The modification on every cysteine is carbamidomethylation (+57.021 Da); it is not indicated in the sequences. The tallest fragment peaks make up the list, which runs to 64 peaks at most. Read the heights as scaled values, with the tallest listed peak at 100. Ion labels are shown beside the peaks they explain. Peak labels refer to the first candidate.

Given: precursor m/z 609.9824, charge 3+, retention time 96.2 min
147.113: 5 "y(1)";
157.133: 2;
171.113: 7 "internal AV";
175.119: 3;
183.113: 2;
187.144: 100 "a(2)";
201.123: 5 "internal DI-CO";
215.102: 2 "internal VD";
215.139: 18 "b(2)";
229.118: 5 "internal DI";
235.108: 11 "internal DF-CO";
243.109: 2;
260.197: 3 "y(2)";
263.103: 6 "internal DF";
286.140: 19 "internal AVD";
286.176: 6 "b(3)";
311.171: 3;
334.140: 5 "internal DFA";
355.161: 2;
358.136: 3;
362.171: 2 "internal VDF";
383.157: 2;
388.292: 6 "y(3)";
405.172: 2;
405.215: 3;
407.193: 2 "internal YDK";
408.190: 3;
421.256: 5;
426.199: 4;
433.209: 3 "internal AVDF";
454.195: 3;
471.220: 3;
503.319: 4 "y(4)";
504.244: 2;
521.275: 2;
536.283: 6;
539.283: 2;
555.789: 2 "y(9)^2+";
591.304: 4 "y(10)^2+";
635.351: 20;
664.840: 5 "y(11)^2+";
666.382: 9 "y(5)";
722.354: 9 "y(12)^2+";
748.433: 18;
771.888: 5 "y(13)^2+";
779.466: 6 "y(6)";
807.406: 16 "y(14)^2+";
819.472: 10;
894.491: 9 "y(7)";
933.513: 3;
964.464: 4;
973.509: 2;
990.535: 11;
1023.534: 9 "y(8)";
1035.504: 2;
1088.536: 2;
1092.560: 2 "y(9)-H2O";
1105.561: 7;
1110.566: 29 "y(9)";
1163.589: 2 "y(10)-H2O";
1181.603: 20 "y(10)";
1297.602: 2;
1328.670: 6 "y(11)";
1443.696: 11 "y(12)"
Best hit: TIAVDFASEDIYDKIK - 99%
Modified residues: none
Formula: C83H130N18O28
Monoisotopic mass: 1826.9302 Da
Precursor mass error: -2.6 ppm
Matched intensity: 72%
Cleavages seen: 14 of 15
From protein: Very-long-chain 3-oxoacyl-CoA reductase (HSD17B12, Q53GQ0)
Position in protein: 104-119
Measured neutral mass: 1826.925 Da

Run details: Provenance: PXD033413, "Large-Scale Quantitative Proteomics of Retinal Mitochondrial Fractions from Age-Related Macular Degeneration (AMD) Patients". Sample organism: Homo sapiens. Digestion protease: trypsin. Instrument | Orbitrap Fusion Lumos.